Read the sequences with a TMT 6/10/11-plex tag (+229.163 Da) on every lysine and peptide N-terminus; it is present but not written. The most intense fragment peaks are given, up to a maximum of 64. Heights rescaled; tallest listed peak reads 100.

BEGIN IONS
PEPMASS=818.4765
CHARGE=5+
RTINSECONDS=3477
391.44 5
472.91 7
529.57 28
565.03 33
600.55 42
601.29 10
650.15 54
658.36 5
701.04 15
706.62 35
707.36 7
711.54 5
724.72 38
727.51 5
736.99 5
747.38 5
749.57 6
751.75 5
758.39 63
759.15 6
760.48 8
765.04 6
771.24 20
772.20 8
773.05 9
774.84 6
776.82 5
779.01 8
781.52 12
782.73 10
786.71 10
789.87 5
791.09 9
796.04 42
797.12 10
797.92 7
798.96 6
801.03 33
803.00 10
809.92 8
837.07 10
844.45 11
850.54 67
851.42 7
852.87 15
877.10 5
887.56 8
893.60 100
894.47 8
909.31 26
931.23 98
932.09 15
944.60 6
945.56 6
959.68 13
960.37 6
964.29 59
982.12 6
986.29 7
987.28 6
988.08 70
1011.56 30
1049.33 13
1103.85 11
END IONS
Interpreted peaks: 724.72: y16+++, 758.39: y17+++, 781.52: b7, 796.04: y18+++, 850.54: y19+++, 893.60: y20+++, 909.31: b16++, 931.23: y21+++, 959.68: b17++, 964.29: y22+++, 1011.56: y24+++, 1049.33: y25+++
Rank 1: VGAGAPVYLAAVLEYLTAEILELAGNAARDNKK
Match confidence: fairly high, 90%
Other contenders: none found
Mods: only the fixed ones
Calculated mass: 4087.3290 Da
Error: +4.2 ppm
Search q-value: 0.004
Measured neutral mass: 4087.346 Da
Residues whose order the peaks leave open: V1-V7, A18-K33

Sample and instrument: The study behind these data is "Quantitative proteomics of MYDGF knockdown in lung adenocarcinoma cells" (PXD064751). The material is from Homo sapiens. The study examines which biological processes MYDGF regulates in lung cells, following its identification as a candidate regulator in EGFR wild-type lung adenocarcinoma. Cells from a normal lung fibroblast line, an EGFR wild-type and an EGFR-mutant adenocarcinoma line were treated with control or MYDGF siRNA and compared by TMT 6-plex proteomics. All six runs are strong cation exchange fractions of one pooled TMT mix. The protease here was trypsin. Spectra were acquired by CID fragmentation; the instrument was Orbitrap Fusion Lumos. MS2 resolution: low (0.5 m/z tolerance).